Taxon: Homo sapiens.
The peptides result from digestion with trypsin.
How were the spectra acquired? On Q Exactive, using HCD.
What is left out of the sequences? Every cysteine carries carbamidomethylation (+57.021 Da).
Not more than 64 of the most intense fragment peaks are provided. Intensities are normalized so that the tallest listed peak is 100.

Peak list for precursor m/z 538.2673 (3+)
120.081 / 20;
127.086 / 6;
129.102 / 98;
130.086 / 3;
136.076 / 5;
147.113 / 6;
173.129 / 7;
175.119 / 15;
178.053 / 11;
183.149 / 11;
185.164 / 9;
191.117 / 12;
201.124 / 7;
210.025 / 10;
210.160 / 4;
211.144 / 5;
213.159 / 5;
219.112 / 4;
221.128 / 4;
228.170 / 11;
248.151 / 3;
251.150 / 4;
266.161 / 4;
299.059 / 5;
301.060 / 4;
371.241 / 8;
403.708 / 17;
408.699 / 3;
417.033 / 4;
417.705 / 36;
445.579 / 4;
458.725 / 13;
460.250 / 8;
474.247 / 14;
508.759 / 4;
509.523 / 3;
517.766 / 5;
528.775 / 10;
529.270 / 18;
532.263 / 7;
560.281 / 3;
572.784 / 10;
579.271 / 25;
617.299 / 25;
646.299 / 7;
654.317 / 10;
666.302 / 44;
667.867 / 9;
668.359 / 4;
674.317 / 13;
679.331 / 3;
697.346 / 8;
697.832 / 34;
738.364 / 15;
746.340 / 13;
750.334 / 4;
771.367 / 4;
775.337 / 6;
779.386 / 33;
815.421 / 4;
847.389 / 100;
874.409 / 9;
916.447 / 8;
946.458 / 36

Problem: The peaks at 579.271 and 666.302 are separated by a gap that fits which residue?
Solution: Between the peaks lies a gap of 87.031, matching serine (S), for which the residue mass is 87.032.

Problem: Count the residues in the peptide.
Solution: Residues: 13.

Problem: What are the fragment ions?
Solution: y1 at 175.119, y4 at 579.271, y5 at 666.302, y6 at 779.386, y7 at 916.447, y7++ at 458.725, y10++ at 617.299, y11++ at 674.317, y12++ at 738.364, b2 at 266.161, b6 at 697.346, b7++ at 417.705, b8++ at 474.247, b9++ at 517.766, b11++ at 646.299, b2-H2O at 248.151, b6-H2O at 679.331, b7-H2O++ at 408.699, b9-H2O++ at 508.759, parent-H2O+++ at 532.263, F immonium at 120.081

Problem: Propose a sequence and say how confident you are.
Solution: HKNMSVHLSPCFR (prob. 99%)